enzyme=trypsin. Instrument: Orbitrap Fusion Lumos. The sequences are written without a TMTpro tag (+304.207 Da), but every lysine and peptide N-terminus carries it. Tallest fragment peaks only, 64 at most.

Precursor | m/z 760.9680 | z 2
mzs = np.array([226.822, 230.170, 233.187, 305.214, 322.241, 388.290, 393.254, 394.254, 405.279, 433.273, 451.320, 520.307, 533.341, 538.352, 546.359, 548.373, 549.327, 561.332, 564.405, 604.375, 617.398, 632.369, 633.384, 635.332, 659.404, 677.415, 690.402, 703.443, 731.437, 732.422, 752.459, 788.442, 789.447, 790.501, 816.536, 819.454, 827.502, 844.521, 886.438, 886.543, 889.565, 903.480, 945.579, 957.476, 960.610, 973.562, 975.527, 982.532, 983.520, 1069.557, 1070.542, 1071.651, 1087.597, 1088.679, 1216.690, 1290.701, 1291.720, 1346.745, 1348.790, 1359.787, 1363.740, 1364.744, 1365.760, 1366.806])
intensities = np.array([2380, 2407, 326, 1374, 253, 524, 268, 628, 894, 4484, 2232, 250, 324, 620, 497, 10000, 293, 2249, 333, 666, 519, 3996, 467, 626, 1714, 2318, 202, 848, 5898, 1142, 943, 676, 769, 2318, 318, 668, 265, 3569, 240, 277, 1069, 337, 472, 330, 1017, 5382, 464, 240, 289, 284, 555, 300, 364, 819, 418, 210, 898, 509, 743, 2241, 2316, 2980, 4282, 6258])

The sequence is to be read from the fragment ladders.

Precursor m/z 760.9680, charge 2+, neutral mass 1519.921 Da.

y series, reading in from the C-terminus, initial value water plus a proton (19.018):
y1 451.320: +432.302 = K(+304.21)
y2 548.373: +97.053 = P
y3 677.415: +129.042 = E
y4 790.501: +113.086 = L/I
y5 889.565: +99.064 = V
y6 960.610: +71.045 = A
Between the last y ion and the whole peptide (MH+): 560.32 = perhaps Q + Q, after taking off the terminal +304.21

b fragments, read from the N-terminus, starting with one proton (1.007):
b1 433.273: +432.266 = Q with the terminal +304.21
b2 561.332: +128.059 = Q
b3 632.369: +71.037 = A
b4 731.437: +99.068 = V
b5 844.521: +113.084 = L/I
b6 973.562: +129.041 = E
From the last b ion up to MH+ less water: 529.36 = perhaps K(+304.21) + P (order unknown)

It matches QQAVIEPK, which is 1519.922 Da by calculation. Telling L from I takes more than these masses.

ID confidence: confident
Assigned peaks: 548.37 y2, 731.44 b4, 973.56 b6, 433.27 b1, 632.37 b3, 844.52 b5, 677.42 y3, 790.50 y4, 561.33 b2, 451.32 y1, 659.40 y3-H2O, 305.21 cleaved tag, 889.57 y5, 960.61 y6, 752.46 precursor-NH3²⁺, 405.28 a1, 703.44 a4, 604.38 a3, 533.34 a2, 827.50 b5-NH3